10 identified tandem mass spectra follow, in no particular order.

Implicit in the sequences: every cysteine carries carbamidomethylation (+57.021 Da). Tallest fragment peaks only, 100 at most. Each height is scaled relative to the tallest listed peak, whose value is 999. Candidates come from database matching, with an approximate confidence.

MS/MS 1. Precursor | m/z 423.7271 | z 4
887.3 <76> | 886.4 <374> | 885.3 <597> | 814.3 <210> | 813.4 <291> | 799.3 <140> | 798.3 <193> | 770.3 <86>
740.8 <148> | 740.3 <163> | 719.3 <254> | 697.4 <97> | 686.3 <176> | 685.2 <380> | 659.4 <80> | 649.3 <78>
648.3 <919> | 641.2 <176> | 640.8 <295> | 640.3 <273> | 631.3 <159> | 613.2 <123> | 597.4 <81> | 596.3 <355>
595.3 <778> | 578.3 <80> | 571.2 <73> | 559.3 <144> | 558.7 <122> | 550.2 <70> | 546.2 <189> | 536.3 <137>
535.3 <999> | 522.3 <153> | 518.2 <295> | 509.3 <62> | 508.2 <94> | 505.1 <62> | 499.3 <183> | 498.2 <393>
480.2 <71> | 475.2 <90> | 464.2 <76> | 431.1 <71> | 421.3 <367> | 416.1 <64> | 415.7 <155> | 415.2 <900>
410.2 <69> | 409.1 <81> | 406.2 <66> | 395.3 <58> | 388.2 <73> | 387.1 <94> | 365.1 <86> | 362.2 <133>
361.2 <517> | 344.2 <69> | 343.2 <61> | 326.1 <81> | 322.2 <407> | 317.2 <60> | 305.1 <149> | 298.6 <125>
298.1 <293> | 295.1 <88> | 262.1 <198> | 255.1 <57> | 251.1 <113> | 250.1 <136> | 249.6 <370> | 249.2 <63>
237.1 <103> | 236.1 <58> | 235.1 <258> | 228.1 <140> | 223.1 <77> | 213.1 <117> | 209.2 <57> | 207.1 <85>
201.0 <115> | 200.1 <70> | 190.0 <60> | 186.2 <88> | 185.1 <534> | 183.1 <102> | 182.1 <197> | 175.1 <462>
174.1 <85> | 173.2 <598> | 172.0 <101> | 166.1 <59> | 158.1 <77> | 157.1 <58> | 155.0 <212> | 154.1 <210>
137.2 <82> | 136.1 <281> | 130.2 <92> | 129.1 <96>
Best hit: VISLYSYRDPHVSR
Match confidence: very high, 99%
Chemical formula: C76H118N22O22
Backbone bonds with an ion: 8 of 13
Fragment matches: Y immonium 136.1 | y1-H2O 157.1 | y1-NH3 158.1 | y1 175.1 | a2 185.1 | b2 213.1 | y4++ 249.6 | y2 262.1 | y3-H2O 343.2 | y3 361.2 | y3 13C 362.2 | b4-H2O 395.3 | y4-H2O 480.2 | y4 498.2 | y9++ 558.7 | y5-NH3 578.3 | y5 595.3 | y5 13C 596.3 | y10++ 640.3 | y12++ 740.3

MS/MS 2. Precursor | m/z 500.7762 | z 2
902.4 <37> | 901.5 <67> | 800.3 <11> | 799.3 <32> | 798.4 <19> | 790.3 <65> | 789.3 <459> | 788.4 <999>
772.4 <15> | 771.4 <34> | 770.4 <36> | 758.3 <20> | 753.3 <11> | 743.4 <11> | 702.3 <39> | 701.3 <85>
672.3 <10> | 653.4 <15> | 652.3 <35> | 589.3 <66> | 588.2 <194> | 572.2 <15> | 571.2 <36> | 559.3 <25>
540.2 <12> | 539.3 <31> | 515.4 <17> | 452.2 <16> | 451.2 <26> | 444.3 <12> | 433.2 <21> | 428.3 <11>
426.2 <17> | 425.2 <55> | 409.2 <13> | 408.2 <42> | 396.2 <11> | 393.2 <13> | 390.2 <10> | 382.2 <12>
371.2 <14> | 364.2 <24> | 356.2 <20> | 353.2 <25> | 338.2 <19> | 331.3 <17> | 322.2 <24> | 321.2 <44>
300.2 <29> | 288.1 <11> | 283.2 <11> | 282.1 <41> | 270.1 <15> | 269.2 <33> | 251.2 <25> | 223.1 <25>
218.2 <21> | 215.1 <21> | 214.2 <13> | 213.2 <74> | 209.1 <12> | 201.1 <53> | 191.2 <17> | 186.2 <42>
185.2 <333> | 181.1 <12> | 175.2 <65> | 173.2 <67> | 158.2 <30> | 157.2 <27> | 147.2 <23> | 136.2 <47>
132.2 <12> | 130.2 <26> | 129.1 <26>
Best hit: VISLYSYR
Match confidence: very high, 99%
Chemical formula: C47H73N11O13
Backbone bonds with an ion: 6 of 7
Fragment matches: Y immonium 136.2 | y1-NH3 158.2 | y1 175.2 | a2 185.2 | b2 213.2 | b3-H2O 282.1 | b3 300.2 | y2-NH3 321.2 | y3-NH3 408.2 | y3-NH3 13C 409.2 | y3 425.2 | y3 13C 426.2 | y7++ 451.2 | y4-NH3 571.2 | y4-NH3 13C 572.2 | y4 588.2 | y4 13C 589.3 | y5 701.3 | y5 13C 702.3 | y6-H2O 770.4 | y6 788.4 | y6 13C 789.3 | y7 901.5 | y7 13C 902.4

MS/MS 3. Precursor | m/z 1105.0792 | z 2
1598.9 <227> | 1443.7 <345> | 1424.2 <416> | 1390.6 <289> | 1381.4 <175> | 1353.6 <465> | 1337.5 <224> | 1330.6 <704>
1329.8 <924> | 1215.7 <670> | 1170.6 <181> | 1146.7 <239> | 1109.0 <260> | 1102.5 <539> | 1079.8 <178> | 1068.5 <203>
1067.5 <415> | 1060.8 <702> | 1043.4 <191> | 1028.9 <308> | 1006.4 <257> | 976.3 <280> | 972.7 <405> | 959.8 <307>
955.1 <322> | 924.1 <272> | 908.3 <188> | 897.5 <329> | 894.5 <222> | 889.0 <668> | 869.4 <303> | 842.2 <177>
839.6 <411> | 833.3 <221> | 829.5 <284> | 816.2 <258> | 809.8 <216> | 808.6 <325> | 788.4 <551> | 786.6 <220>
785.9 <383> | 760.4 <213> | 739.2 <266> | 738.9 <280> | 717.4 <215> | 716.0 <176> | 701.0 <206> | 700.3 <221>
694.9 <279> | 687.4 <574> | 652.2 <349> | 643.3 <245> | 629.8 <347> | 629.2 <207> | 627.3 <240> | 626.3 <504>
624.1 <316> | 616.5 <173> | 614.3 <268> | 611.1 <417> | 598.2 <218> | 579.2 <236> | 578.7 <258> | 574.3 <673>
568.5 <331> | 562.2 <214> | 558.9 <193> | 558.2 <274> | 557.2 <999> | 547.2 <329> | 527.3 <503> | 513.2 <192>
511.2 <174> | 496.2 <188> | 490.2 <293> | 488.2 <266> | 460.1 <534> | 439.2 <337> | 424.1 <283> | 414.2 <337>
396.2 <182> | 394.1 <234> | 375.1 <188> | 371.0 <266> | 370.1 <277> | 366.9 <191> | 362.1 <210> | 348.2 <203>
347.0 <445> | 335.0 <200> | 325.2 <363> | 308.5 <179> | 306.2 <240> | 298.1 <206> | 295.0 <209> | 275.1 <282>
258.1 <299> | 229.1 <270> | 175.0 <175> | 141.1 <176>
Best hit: (-17.03)-QVPCLADINIMGQVLSALGAR
Match confidence: high, 90%
Chemical formula: C95H161N27O29S2
Backbone bonds with an ion: 8 of 20
Fragment matches: y1 175.0 | y2-NH3 229.1 | y6 574.3 | b6 652.2 | y7 687.4 | a7 739.2 | y8 786.6 | b9-H2O 976.3 | y11 1102.5 | y12 1215.7 | y13 1329.8 | y13 13C 1330.6

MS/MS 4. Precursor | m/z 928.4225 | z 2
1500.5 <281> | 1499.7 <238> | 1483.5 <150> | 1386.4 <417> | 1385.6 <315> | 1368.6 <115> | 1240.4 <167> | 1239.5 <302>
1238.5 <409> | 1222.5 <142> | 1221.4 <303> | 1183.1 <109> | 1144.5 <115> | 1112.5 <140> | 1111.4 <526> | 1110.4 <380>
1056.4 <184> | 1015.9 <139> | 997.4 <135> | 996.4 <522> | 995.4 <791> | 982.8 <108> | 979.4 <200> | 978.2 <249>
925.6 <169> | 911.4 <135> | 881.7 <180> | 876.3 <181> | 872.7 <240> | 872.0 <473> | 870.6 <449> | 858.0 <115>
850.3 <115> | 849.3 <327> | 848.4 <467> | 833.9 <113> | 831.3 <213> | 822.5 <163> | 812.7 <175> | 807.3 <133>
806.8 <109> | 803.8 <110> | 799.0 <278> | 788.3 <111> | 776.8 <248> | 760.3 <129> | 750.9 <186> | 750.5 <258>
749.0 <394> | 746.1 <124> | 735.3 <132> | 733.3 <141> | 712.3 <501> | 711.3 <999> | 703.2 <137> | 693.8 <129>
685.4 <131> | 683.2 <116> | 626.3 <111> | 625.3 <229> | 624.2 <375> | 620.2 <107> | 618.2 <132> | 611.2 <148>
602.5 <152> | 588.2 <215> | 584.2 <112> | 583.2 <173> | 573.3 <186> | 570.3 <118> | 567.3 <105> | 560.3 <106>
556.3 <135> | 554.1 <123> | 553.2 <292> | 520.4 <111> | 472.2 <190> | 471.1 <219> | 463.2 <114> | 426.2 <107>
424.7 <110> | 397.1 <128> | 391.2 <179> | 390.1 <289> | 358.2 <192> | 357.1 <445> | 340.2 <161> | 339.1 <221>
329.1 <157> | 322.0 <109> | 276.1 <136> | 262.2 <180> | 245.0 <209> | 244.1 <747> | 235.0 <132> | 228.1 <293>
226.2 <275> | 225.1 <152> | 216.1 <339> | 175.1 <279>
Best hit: NELNFQDFHSAYQSR
Match confidence: very high, 99%
Chemical formula: C81H114N24O27
Backbone bonds with an ion: 13 of 14
Fragment matches: y1 175.1 | a2 216.1 | b2 244.1 | y2 262.2 | a3 329.1 | b3-H2O 339.1 | b3 357.1 | y3 390.1 | y7++ 424.7 | b4 471.1 | y4 553.2 | y4 13C 554.1 | b5 618.2 | y5 624.2 | y6 711.3 | y6 13C 712.3 | y12++ 750.5 | y13++ 806.8 | y7-NH3 831.3 | y7 848.4 | y7 13C 849.3 | y8 995.4 | y8 13C 996.4 | y9 1110.4 | y10 1238.5 | y10 13C 1239.5 | y11-NH3 1368.6 | y11 1385.6 | y12 1499.7

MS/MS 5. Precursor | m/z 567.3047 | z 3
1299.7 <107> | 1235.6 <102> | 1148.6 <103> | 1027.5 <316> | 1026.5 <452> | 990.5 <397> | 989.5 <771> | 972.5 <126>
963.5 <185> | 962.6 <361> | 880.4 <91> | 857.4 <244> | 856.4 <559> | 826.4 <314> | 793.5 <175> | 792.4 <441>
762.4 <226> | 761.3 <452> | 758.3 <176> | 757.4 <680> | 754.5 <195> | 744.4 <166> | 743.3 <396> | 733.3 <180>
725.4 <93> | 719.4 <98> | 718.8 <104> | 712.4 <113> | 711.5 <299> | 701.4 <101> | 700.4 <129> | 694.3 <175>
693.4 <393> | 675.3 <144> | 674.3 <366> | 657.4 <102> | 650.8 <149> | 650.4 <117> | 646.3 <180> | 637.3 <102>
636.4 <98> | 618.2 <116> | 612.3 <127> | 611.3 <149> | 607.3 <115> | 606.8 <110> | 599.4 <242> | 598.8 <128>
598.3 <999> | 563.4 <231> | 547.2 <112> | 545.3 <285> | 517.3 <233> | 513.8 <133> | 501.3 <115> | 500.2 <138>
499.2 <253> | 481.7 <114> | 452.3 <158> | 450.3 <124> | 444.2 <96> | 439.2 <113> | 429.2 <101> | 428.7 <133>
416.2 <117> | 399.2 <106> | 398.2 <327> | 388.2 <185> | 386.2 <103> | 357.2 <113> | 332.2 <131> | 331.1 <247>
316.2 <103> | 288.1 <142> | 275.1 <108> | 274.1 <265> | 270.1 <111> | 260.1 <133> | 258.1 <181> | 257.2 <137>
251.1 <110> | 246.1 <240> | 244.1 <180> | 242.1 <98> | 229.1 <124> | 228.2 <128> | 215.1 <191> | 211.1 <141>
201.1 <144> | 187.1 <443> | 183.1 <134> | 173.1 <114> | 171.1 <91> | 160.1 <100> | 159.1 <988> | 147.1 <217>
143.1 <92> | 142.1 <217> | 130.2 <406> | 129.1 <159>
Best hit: LTWSWGIVGHLM(+15.99)GVK
Match confidence: very high, 99%
Chemical formula: C80H122N20O19S
Backbone bonds with an ion: 11 of 14
Fragment matches: y1 147.1 | W immonium 159.1 | a2 187.1 | b2 215.1 | y2-H2O 228.2 | y2 246.1 | y8++ 428.7 | y4 450.3 | y10++ 513.8 | y5-H2O 545.3 | y5 563.4 | y11++ 606.8 | y12++ 650.4 | b5 674.3 | b5 13C 675.3 | y6 700.4 | y13++ 743.3 | y7 757.4 | y7 13C 758.3 | y8 856.4 | y8 13C 857.4 | y10 1026.5 | y10 13C 1027.5 | y12 1299.7

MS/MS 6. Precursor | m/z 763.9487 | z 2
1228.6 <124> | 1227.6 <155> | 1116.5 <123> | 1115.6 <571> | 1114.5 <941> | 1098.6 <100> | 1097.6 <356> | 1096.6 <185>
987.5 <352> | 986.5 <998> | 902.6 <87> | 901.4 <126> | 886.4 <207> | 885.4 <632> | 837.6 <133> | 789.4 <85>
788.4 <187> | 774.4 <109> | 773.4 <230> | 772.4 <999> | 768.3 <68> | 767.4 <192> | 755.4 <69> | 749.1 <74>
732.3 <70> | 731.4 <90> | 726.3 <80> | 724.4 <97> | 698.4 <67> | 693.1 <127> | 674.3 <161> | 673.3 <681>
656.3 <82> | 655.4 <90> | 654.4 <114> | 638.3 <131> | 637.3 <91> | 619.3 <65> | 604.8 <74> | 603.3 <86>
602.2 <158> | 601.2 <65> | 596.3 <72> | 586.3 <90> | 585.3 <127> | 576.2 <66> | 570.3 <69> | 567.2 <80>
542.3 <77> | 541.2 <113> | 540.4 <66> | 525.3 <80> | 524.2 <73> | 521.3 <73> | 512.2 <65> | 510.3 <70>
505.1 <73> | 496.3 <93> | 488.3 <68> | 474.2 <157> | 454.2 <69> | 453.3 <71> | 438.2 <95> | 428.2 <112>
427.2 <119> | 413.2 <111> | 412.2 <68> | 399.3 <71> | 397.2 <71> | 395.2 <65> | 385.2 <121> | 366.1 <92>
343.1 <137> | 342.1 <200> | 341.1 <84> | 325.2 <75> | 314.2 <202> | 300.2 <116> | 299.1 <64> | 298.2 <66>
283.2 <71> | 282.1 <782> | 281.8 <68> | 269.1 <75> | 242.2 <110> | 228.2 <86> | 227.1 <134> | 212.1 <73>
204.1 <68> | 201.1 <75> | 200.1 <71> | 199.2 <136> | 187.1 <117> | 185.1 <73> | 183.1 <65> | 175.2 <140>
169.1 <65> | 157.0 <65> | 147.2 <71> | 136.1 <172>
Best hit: VSLIQTLVAQGIER
Match confidence: very high, 99%
Chemical formula: C67H119N19O21
Backbone bonds with an ion: 10 of 13
Fragment matches: y1-H2O 157.0 | b2-H2O 169.1 | y1 175.2 | b2 187.1 | b3-H2O 282.1 | b3 300.2 | a4 385.2 | b4-H2O 395.2 | y3-H2O 399.3 | b4 413.2 | y4 474.2 | b5-NH3 524.2 | b5 541.2 | y5 602.2 | y6 673.3 | y6 13C 674.3 | y7 772.4 | y7 13C 773.4 | y8 885.4 | y8 13C 886.4 | y9 986.5 | y9 13C 987.5 | y10-H2O 1096.6 | y10-NH3 1097.6 | y10-NH3 13C 1098.6 | y10 1114.5 | y10 13C 1115.6 | y11 1227.6 | y11 13C 1228.6

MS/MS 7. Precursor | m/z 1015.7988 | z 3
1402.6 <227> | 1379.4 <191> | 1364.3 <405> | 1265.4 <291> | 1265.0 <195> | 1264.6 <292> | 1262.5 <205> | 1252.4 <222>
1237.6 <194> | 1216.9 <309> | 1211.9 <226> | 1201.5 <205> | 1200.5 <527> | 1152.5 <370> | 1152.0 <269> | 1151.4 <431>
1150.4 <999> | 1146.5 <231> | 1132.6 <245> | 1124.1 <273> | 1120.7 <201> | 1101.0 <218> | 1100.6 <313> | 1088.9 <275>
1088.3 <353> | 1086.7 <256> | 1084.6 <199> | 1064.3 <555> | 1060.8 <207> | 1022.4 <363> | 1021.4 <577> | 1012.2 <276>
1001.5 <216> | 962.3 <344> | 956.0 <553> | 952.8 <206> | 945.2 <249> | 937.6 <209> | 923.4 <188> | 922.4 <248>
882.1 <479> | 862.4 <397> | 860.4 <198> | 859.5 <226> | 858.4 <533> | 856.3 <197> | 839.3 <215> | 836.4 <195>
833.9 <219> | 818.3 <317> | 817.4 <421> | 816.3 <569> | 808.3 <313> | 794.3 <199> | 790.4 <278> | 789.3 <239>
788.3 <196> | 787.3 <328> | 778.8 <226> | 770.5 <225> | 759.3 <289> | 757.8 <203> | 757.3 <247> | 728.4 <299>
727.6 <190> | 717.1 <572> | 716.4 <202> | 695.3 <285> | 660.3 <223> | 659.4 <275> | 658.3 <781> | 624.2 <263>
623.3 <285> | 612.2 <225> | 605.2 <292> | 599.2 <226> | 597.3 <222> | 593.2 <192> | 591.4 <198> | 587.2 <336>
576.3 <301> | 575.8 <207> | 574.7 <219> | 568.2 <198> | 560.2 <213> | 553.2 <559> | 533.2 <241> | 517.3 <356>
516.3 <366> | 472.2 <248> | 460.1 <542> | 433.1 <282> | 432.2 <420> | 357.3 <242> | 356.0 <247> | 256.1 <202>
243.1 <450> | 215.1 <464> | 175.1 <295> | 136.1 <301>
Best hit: ELLYSAEGHATGTECYIEYAEPEKER
Match confidence: high, 90%
Chemical formula: C132H197N33O48S
Backbone bonds with an ion: 10 of 25
Fragment matches: Y immonium 136.1 | y1 175.1 | a2 215.1 | b2 243.1 | y3 432.2 | b11++ 587.2 | y5 658.3 | y5 13C 659.4 | y6 787.3 | y7 858.4 | y7 13C 859.5 | y15++ 937.6 | y8 1021.4 | y8 13C 1022.4 | y19++ 1120.7 | y9 1150.4 | y9 13C 1151.4 | y24++ 1402.6

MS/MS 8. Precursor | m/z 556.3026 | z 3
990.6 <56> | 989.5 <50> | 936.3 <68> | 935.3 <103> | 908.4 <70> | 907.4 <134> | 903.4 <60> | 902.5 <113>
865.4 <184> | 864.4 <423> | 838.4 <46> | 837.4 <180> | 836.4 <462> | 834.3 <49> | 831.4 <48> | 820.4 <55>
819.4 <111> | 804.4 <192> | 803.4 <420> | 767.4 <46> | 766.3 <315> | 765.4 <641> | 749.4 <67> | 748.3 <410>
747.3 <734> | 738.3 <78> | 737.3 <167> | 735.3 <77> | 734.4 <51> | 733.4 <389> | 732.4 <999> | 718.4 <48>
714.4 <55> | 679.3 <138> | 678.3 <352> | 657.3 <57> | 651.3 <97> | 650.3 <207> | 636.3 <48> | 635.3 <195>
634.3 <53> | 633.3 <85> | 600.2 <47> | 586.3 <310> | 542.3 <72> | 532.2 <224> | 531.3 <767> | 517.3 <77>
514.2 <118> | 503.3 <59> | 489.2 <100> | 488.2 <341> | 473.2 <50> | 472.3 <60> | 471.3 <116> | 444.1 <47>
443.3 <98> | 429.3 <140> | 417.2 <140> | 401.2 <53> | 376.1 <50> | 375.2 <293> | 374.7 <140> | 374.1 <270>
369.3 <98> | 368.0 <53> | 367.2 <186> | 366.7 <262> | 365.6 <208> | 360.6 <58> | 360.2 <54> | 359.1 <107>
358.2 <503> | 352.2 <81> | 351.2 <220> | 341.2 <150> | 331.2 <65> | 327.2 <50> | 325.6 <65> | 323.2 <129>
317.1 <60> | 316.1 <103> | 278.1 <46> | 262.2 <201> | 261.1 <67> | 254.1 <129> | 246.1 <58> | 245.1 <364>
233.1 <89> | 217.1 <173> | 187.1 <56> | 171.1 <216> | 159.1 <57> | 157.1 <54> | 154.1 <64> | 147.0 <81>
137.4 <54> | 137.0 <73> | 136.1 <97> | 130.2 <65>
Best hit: RPYNFSVAPFLLDK
Match confidence: very high, 99%
Chemical formula: C80H119N19O20
Backbone bonds with an ion: 12 of 13
Fragment matches: Y immonium 136.1 | y1 147.0 | y2-NH3 or y4++ 245.1 | b2 254.1 | y2 262.2 | y3-NH3 358.2 | y3-NH3 13C 359.1 | y6++ 366.7 | y3 375.2 | y3 13C 376.1 | b3 417.2 | y4-NH3 471.3 | y4 488.2 | y4 13C 489.2 | a4 503.3 | b4-NH3 514.2 | b4 531.3 | b4 13C 532.2 | y5 635.3 | y5 13C 636.3 | a5 650.3 | b5 678.3 | b5 13C 679.3 | y6-H2O 714.4 | y6 732.4 | y6 13C 733.4 | a6 737.3 | b6 765.4 | b6 13C 766.3 | y7 803.4 | y7 13C 804.4 | b7 864.4 | b7 13C 865.4 | y8 902.5 | y8 13C 903.4 | b8 935.3 | b8 13C 936.3 | y9 989.5

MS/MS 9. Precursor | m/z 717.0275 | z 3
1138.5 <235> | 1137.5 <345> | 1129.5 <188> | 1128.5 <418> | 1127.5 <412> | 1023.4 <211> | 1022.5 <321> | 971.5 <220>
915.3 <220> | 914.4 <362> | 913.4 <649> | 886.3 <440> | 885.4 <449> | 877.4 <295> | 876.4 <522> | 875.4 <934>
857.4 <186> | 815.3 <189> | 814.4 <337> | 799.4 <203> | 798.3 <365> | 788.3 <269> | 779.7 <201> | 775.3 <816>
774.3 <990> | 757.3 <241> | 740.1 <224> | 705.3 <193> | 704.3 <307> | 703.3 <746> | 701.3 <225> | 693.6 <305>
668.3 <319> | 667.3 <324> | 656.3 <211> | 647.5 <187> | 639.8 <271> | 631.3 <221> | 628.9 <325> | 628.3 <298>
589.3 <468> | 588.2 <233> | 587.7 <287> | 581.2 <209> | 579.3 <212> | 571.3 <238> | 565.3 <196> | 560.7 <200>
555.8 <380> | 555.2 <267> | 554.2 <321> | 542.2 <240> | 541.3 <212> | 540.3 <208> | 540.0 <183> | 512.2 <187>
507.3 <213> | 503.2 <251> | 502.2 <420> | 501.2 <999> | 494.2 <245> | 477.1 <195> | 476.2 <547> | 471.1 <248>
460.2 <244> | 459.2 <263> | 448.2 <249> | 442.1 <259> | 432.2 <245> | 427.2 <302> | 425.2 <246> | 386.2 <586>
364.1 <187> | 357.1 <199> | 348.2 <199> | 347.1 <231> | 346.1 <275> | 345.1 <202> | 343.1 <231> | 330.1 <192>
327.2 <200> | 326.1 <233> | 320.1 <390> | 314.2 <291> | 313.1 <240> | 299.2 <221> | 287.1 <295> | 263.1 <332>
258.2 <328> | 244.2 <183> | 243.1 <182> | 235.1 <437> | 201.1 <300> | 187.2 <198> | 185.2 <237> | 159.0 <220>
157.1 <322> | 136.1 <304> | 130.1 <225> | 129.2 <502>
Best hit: VGTSDKPIDVDFTANIEAEK
Match confidence: very high, 99%
Chemical formula: C93H149N23O35
Backbone bonds with an ion: 14 of 19
Fragment matches: b2 157.1 | b3 258.2 | y3-NH3 330.1 | b4 345.1 | y3 347.1 | a5 432.2 | b5-H2O 442.1 | y4 476.2 | y4 13C 477.1 | b6-NH3 or y5-H2O 571.3 | b6 588.2 | y5 589.3 | b7-H2O or y12-H2O++ 667.3 | y6 703.3 | y6 13C 704.3 | y7-NH3 757.3 | y7 774.3 | b8 798.3 | b8 13C 799.4 | y8-H2O 857.4 | y8 875.4 | y8 13C 876.4 | b9 913.4 | b9 13C 914.4 | y9 1022.5 | y9 13C 1023.4 | b11 1127.5 | y10 1137.5 | y10 13C 1138.5

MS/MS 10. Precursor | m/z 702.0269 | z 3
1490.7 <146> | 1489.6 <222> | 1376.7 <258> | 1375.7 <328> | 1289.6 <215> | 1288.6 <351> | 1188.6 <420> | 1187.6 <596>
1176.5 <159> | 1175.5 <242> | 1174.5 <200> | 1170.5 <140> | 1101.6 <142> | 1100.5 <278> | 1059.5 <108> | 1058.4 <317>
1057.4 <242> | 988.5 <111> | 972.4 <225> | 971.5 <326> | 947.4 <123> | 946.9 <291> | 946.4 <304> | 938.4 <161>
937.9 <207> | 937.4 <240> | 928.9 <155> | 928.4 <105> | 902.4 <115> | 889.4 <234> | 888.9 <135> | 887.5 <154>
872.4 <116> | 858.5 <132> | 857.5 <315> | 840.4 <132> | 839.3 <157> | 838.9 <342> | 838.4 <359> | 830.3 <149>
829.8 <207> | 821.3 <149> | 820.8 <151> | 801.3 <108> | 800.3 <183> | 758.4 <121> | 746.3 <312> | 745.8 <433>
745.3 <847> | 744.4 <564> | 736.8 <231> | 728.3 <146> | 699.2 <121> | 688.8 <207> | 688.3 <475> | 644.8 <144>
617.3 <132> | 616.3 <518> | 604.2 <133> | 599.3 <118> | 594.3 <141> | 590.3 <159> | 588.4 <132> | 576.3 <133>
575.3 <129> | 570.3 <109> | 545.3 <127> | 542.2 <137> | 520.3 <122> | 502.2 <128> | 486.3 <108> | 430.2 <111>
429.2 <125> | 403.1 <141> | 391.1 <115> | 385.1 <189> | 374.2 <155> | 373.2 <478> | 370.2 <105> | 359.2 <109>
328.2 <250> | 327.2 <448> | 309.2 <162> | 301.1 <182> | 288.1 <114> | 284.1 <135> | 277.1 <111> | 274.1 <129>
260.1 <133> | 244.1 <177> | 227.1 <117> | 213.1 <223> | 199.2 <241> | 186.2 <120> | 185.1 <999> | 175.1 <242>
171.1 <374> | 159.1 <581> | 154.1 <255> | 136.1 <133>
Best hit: VIDTWNSTSENLKNEVVR
Match confidence: very high, 99%
Chemical formula: C90H146N26O32
Backbone bonds with an ion: 16 of 17
Fragment matches: W immonium 159.1 | y1 175.1 | a2 185.1 | b2 213.1 | y2 274.1 | y3 373.2 | y3 13C 374.2 | b4 429.2 | y8++ 486.3 | y4 502.2 | y10++ 594.3 | y5-NH3 599.3 | y5 616.3 | y5 13C 617.3 | y11++ 644.8 | y12++ 688.3 | y6 744.4 | y13++ 745.8 | y14++ 838.4 | y7 857.5 | y7 13C 858.5 | y15++ 888.9 | y16++ 946.4 | y8 971.5 | y8 13C 972.4 | y9 1100.5 | y9 13C 1101.6 | y10-NH3 1170.5 | y10 1187.6 | y10 13C 1188.6 | y11 1288.6 | y11 13C 1289.6 | y12 1375.7 | y12 13C 1376.7 | y13 1489.6 | y13 13C 1490.7

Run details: Organism of origin: Trichodesmium erythraeum IMS101. Recorded for this sample: strain: IMS101. Cleavage enzyme: trypsin. Spectra from Orbitrap Fusion. Fragments were measured at unit resolution, so match them within 0.5 m/z.